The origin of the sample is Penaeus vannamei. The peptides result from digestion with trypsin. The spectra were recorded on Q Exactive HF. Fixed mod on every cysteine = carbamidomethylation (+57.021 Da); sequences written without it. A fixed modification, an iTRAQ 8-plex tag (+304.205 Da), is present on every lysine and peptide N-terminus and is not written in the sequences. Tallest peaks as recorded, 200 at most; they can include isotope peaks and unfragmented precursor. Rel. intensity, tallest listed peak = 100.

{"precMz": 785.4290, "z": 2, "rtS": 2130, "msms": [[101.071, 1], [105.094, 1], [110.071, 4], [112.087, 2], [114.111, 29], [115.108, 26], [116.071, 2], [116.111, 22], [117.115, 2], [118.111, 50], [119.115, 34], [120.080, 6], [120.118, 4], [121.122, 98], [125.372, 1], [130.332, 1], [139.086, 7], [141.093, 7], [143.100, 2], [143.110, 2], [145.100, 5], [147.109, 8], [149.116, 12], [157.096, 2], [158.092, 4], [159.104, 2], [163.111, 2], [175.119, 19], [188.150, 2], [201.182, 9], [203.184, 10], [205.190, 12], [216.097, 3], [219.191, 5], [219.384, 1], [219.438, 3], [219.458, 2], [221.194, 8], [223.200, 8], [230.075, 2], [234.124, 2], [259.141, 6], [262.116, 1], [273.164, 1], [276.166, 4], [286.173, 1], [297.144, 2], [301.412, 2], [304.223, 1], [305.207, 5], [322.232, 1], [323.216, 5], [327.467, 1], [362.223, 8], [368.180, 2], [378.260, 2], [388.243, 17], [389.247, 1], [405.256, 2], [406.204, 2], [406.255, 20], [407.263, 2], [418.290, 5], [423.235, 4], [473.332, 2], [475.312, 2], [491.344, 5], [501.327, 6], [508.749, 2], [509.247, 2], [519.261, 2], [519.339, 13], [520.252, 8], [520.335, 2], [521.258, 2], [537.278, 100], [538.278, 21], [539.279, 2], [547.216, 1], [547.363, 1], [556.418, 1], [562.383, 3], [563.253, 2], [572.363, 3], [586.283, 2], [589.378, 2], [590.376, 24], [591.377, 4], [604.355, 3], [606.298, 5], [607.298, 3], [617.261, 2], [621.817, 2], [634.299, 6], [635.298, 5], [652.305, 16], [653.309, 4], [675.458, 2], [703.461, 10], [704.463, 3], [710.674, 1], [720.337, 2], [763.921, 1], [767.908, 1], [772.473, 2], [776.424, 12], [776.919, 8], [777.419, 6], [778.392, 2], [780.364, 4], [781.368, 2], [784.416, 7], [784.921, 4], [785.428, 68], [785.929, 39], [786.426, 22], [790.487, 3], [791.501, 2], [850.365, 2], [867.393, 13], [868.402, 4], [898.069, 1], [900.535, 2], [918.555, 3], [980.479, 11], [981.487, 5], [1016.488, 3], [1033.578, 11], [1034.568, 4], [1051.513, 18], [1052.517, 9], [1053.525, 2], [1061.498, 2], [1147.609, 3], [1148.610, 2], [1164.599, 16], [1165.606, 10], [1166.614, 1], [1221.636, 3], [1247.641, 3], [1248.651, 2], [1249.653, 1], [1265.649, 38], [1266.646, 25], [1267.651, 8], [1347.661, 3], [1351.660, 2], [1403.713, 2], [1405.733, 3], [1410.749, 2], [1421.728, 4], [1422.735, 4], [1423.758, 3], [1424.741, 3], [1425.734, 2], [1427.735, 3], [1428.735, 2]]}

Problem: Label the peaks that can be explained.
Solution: {"175.119": "y1", "276.166": "y2", "423.235": "y3", "537.278": "y4", "652.305": "y5", "780.364": "y6", "867.393": "y7", "980.479": "y8", "1051.513": "y9", "1164.599": "y10", "406.255": "b1", "519.339": "b2", "590.376": "b3", "703.461": "b4", "790.487": "b5", "918.555": "b6", "1033.578": "b7", "1147.609": "b8", "158.092": "y1-NH3", "259.141": "y2-NH3", "406.204": "y3-NH3", "519.261": "y4-H2O", "520.252": "y4-NH3", "634.299": "y5-H2O", "850.365": "y7-NH3", "501.327": "b2-H2O", "572.363": "b3-H2O", "900.535": "b6-H2O", "378.260": "a1", "491.344": "a2", "562.383": "a3", "776.424": "p-H2O++", "785.428": "p++", "216.097": "int(SQ)", "230.075": "int(N[+0.9840]N)", "234.124": "int(NF-CO)", "262.116": "int(NF)", "101.071": "imm Q", "112.087": "imm R-NH3", "114.111": "tag reporter", "115.108": "tag reporter", "116.111": "tag reporter", "117.115": "tag reporter", "118.111": "tag reporter", "119.115": "tag reporter", "120.118": "tag reporter", "121.122": "tag reporter", "407.263": "b1 M+1", "521.258": "y4-NH3 M+1", "538.278": "y4 M+1", "539.279": "y4 M+2", "591.377": "b3 M+1", "635.298": "y5-H2O M+1", "653.309": "y5 M+1", "704.463": "b4 M+1", "776.919": "p-H2O++ M+1", "777.419": "p-H2O++ M+2", "781.368": "y6 M+1", "785.929": "p++ M+1", "786.426": "p++ M+2", "868.402": "y7 M+1", "981.487": "y8 M+1", "1052.517": "y9 M+1", "1053.525": "y9 M+2", "1148.610": "b8 M+1", "1165.606": "y10 M+1", "1166.614": "y10 M+2"}

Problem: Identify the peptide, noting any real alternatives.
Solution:
1. TLALSQN[+0.9840]NFTR (confidence 99%)

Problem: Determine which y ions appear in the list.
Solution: y1, y2, y3, y4, y5, y6, y7, y8, y9 and y10.

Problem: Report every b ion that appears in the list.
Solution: b1, b2, b3, b4, b5, b6, b7 and b8.

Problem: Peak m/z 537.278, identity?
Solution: m/z 537.278 is identified as y4, representing the last 4 residues (NFTR), charge 1+.

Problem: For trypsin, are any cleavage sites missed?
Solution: The peptide contains none.